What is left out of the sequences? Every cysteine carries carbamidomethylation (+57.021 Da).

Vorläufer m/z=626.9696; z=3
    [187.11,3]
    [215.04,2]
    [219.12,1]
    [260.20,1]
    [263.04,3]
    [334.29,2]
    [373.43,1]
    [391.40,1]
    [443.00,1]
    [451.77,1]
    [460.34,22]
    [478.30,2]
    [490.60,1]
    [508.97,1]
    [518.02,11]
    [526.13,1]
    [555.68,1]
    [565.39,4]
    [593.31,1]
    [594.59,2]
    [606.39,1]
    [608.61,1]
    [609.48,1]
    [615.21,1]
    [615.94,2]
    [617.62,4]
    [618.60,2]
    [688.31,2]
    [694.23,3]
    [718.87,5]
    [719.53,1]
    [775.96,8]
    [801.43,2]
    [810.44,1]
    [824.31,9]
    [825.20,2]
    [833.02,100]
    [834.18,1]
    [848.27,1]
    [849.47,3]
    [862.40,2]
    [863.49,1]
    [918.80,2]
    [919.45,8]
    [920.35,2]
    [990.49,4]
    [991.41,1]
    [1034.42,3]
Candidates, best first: {"TINNGEAESEDKTTEIK": "99%"}
Modified residues: none | Molecular formula: C76H127N21O34 | Cleavages seen: 3 of 16 | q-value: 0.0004 | Cleavage: one end was not made by the enzyme | Order not shown by the fragments: T1-I2, G5-K17
Annotated peaks:
a2: 187.11
y14³⁺: 518.02
y13²⁺: 718.87
y14²⁺: 775.96
y15-H2O²⁺ or y15-NH3²⁺: 824.31
y15²⁺: 833.02

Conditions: The study's record names Acetobacterium wieringae and Anaerotignum neopropionicum DSM 3847. Sample details: strain: Acetobacterium wieringae strain JM + Anaerotignum neopropionicum DSM 3847; material: cell pellet; treatment: carbon monoxide with 20 mM acetate; medium: basal medium with 1 mM formate, 0.1 g/L yeast extract, 20 mM acetate, CO/N2/CO2 (50:30:20) headspace; time: day 15; extract: SDS lysate, in-gel trypsin digest; fraction: gel slice 3. The peptides come from proteins digested with trypsin. Note that the data were acquired on LTQ Orbitrap with CID fragmentation. Low-resolution MS/MS; allow 0.5 m/z on fragment masses.